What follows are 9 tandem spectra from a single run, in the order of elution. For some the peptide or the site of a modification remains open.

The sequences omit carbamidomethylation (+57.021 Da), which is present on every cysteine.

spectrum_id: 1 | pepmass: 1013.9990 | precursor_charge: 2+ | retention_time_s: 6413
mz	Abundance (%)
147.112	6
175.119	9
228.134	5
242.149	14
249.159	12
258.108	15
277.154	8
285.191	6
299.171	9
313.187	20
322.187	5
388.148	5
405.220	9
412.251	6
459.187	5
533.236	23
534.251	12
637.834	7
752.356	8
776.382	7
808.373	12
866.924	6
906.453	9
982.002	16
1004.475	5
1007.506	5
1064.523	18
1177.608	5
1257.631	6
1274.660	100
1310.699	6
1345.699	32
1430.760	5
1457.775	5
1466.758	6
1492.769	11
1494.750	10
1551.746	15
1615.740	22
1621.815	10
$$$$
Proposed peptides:
  YLQEFAPLGTGGGLYHFR picked at isotope +1 - probable
Calculated monoisotopic mass: 2025.0108 Da
Organism: Homo sapiens
Interpreted peaks: 175.12 y1 | 228.13 internal GGL | 242.15 internal LQ | 249.16 a2 | 258.11 internal QE | 277.15 b2 | 322.19 y2 | 534.25 b4 | 637.83 y12^2+ | 752.36 b6 | 866.92 y16-NH3^2+ | 906.45 y8 | 1007.51 y9 | 1064.52 y10 | 1257.63 y12-NH3 | 1274.66 y12 | 1345.70 y13 | 1492.77 y14 | 1621.82 y15

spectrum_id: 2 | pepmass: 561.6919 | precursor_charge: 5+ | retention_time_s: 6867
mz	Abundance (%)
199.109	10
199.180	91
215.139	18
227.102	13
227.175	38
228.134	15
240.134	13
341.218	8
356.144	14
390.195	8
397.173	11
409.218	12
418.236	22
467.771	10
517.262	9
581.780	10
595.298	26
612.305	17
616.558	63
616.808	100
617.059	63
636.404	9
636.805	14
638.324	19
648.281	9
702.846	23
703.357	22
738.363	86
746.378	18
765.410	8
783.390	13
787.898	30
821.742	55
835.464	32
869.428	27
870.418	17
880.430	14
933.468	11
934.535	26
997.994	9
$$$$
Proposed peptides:
  ILNPEEIEKYVAEIEKEKEENEK picked at isotope +1 - probable
Calculated monoisotopic mass: 2802.4175 Da
Organism: Homo sapiens
Interpreted peaks: 199.11 internal PE-CO | 199.18 a2 | 227.10 internal PE | 227.18 b2 | 228.13 internal LN | 341.22 b3 | 356.14 internal PEE | 390.20 y3 | 517.26 y8^2+ | 581.78 y9^2+ | 638.32 y10^2+ | 648.28 y5 | 702.85 y11^2+ | 703.36 y17^3+ | 738.36 y12^2+ | 746.38 y18^3+ | 787.90 y13^2+ | 821.74 y20^3+ | 869.43 y14^2+ | 933.47 y15^2+ | 997.99 y16^2+

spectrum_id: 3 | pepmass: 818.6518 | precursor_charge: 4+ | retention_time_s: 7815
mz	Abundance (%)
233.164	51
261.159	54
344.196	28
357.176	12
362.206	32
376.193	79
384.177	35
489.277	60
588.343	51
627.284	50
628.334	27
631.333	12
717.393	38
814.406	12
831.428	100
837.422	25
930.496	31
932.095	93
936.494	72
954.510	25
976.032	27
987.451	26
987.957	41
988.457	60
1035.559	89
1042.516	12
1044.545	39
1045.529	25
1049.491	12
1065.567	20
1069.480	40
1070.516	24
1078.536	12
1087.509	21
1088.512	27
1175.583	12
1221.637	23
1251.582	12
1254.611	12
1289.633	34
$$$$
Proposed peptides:
  LNDHFPLVVWQTGSGTQTNMNVNEVISNR picked at isotope +1 - unlikely
  LNDHFPLVVWQTGSGTQ(deam)TNMNVNEVISNR - unlikely
  LNDHFPLVVWQ(deam)TGSGTQTNMNVNEVISNR - unlikely
  LNDHFPLVVWQTGSGTQTN(deam)MNVNEVISNR - unlikely
Organism: Homo sapiens
Interpreted peaks (top candidate): 376.19 y3 | 489.28 y4 | 588.34 y5 | 627.28 b5 | 717.39 y6 | 814.41 y7-NH3 | 831.43 y7 | 837.42 b7 | 930.50 y8 | 936.49 b8 | 1035.56 b9 | 1044.55 y9 | 1175.58 y10 | 1221.64 b10 | 1289.63 y11

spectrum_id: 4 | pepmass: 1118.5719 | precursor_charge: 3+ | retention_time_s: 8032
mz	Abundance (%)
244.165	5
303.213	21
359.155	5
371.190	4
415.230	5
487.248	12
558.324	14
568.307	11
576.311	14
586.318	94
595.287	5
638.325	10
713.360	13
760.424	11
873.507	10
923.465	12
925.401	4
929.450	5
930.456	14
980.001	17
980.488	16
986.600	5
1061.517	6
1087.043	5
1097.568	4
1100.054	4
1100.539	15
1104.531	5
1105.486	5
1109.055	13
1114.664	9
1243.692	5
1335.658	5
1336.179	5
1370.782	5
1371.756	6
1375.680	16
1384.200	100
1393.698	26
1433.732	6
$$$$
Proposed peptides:
  KSEAAVPPWVDTNDEETIQQQILALSADKR picked at isotope +1 - probable
Calculated monoisotopic mass: 3351.6947 Da
Organism: Homo sapiens
Interpreted peaks: 303.21 y2 | 359.16 internal SEAA | 371.19 internal EAAV | 487.25 b5 | 558.32 a6 | 568.31 b6-H2O | 576.31 y5 | 586.32 b6 | 595.29 internal PPWVD | 760.42 y7 | 873.51 y8 | 986.60 y9 | 1087.04 y19^2+ | 1114.66 y10 | 1335.66 y23^2+ | 1370.78 y12 | 1375.68 y24-NH3^2+ | 1384.20 y24^2+ | 1433.73 y25^2+

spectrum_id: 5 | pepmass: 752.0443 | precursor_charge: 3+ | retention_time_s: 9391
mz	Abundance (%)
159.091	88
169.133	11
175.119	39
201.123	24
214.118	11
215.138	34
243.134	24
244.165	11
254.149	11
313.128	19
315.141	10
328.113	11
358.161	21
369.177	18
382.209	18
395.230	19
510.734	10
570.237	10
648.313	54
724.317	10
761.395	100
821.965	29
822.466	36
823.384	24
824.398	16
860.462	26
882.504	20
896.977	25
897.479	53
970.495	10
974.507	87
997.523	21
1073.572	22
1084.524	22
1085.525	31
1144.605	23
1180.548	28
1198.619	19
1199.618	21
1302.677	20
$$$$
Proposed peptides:
  LEDPDPGVQSAAVNVICELAR picked at isotope +1 - probable
Calculated monoisotopic mass: 2252.1107 Da
Organism: Homo sapiens
Interpreted peaks: 175.12 y1 | 214.12 internal VN | 215.14 a2 | 243.13 b2 | 254.15 internal PGV | 328.11 internal DPD | 358.16 b3 | 369.18 internal DPGV | 382.21 internal PGVQ | 570.24 b5 | 648.31 y5 | 724.32 b7 | 761.40 y6 | 823.38 b8 | 860.46 y7 | 974.51 y8 | 1073.57 y9 | 1144.61 y10 | 1180.55 b12 | 1198.62 y11-NH3 | 1199.62 y11-NH3 isotope | 1302.68 y12

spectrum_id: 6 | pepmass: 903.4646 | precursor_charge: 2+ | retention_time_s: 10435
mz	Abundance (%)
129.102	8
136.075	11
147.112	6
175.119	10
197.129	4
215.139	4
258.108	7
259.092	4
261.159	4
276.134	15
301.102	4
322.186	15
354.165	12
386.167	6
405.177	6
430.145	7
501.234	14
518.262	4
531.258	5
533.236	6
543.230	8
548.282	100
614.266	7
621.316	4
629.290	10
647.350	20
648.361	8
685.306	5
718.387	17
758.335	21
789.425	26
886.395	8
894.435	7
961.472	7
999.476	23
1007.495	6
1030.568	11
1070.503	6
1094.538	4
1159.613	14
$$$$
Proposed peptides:
  QEIFQEQLAAVPEFR picked at isotope +1 - probable
Calculated monoisotopic mass: 1803.9155 Da
Organism: Homo sapiens
Interpreted peaks: 175.12 y1 | 197.13 internal VP | 258.11 b2 | 261.16 internal IF | 276.13 internal FQ | 322.19 y2 | 354.17 b3-NH3 | 386.17 internal QEQ | 405.18 internal FQE | 501.23 b4-NH3 | 518.26 b4 | 531.26 y4-NH3 | 533.24 internal FQEQ | 548.28 y4 | 629.29 b5-NH3 | 647.35 y5 | 718.39 y6 | 758.34 b6-NH3 | 789.43 y7 | 886.40 b7-NH3 | 999.48 b8-NH3 | 1030.57 y9 | 1159.61 y10

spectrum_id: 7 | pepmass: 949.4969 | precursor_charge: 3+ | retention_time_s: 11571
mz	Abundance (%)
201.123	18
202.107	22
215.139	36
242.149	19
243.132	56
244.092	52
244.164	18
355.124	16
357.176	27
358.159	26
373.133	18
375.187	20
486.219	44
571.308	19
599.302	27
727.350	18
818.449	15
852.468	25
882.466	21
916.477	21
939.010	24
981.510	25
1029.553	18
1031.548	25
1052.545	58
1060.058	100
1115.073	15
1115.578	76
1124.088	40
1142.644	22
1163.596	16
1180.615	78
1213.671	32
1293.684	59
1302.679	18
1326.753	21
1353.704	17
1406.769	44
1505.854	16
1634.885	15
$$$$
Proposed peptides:
  LEDQLQGGQLEEVILQAEHELNLAR picked at isotope +1 - probable
Calculated monoisotopic mass: 2844.4618 Da
Organism: Homo sapiens
Interpreted peaks: 215.14 a2 | 242.15 internal QL | 243.13 b2 | 244.09 internal DQ | 355.12 internal EDQ-H2O | 357.18 internal DQL | 358.16 b3 | 373.13 internal EDQ | 486.22 b4 | 571.31 a5 | 599.30 b5 | 852.47 y7 | 882.47 y15^2+ | 939.01 y16^2+ | 981.51 y8 | 1031.55 y18^2+ | 1052.55 y9 | 1060.06 y19^2+ | 1115.07 y20-H2O^2+ | 1115.58 y20-NH3^2+ | 1124.09 y20^2+ | 1180.62 y10 | 1293.68 y11 | 1406.77 y12 | 1505.85 y13 | 1634.89 y14

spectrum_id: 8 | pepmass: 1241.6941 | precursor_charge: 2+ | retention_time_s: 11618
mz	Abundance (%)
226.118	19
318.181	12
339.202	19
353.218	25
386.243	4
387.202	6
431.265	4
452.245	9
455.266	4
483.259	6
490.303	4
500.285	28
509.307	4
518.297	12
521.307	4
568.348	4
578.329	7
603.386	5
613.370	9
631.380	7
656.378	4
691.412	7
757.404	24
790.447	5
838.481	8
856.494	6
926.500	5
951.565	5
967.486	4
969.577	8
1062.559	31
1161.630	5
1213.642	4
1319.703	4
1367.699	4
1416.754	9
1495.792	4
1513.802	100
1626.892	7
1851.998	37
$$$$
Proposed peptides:
  GLFISLPQLPPSAVPAEFAWTIK - probable
Calculated monoisotopic mass: 2481.3672 Da
Organism: Homo sapiens
Interpreted peaks: 226.12 internal PQ | 318.18 b3 | 339.20 internal LPQ | 431.27 b4 | 490.30 a5 | 500.29 b5-H2O | 518.30 b5 | 603.39 a6 | 613.37 b6-H2O | 631.38 b6 | 757.40 y14^2+ | 838.48 b8-H2O | 856.49 b8 | 926.50 y17^2+ | 951.57 b9-H2O | 969.58 b9 | 1062.56 y9 | 1161.63 y10 | 1319.70 y12 | 1416.75 y13 | 1495.79 y14-H2O | 1513.80 y14 | 1626.89 y15 | 1852.00 y17

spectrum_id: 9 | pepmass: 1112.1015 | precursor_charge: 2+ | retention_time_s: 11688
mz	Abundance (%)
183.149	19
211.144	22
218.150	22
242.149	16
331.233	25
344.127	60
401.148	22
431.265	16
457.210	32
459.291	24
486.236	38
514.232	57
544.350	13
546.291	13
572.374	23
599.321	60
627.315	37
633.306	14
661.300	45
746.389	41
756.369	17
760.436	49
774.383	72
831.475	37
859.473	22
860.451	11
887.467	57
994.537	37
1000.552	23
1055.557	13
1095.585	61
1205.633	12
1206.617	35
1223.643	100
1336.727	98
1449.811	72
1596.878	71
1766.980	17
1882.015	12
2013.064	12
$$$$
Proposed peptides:
  LPMDGLFLIQTYAGMLQLAK - confident
Calculated monoisotopic mass: 2222.1843 Da
Organism: Homo sapiens
Interpreted peaks: 183.15 a2 | 211.14 b2 | 218.15 y2 | 242.15 internal IQ | 331.23 y3 | 344.13 internal PMD | 401.15 internal PMDG | 431.27 internal GLFL | 457.21 b4 | 459.29 y4 | 486.24 a5 | 514.23 b5 | 572.37 y5 | 599.32 a6 | 627.32 b6 | 661.30 internal PMDGLF | 746.39 a7 | 756.37 b7-H2O | 760.44 y7 | 774.38 b7 | 831.48 y8 | 859.47 a8 | 887.47 b8 | 994.54 y9 | 1000.55 b9 | 1055.56 y19^2+ | 1095.59 y10 | 1205.63 y11-H2O | 1206.62 y11-NH3 | 1223.64 y11 | 1336.73 y12 | 1449.81 y13 | 1596.88 y14 | 1766.98 y16 | 1882.02 y17 | 2013.06 y18

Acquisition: The sample derives from Homo sapiens. Protease for the digest: trypsin. How were the ions fragmented? By HCD.